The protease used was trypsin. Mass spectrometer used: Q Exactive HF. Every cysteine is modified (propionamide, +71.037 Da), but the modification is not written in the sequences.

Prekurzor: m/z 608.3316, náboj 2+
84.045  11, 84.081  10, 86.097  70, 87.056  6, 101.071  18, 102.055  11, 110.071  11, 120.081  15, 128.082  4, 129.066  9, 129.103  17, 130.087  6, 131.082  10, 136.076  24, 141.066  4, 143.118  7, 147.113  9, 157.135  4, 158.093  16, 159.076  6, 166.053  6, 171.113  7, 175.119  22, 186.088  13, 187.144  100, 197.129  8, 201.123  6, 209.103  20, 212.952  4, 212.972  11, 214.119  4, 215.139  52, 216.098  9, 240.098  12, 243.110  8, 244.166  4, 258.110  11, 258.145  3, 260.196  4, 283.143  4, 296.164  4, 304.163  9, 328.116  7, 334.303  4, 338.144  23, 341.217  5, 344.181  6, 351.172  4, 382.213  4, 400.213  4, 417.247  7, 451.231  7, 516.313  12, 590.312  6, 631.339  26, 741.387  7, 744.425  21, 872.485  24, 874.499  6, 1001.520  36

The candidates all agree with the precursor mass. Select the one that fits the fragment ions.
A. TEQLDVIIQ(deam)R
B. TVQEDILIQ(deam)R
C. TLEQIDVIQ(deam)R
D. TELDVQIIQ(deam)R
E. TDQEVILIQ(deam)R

The answer is C.

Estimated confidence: almost certain
Peak labels: 187.144 = a2, 86.097 = imm L/I, 215.139 = b2, 1001.520 = y8, 631.339 = y5, 872.485 = y7, 175.119 = y1, 744.425 = y6, 101.071 = imm Q, 158.093 = y1-17, 240.098 = int EQ-18, 516.313 = y4, 102.055 = imm E, 258.110 = int EQ, 84.045 = imm E-18, 304.163 = y2, 197.129 = b2-18, 417.247 = y3, 344.181 = b3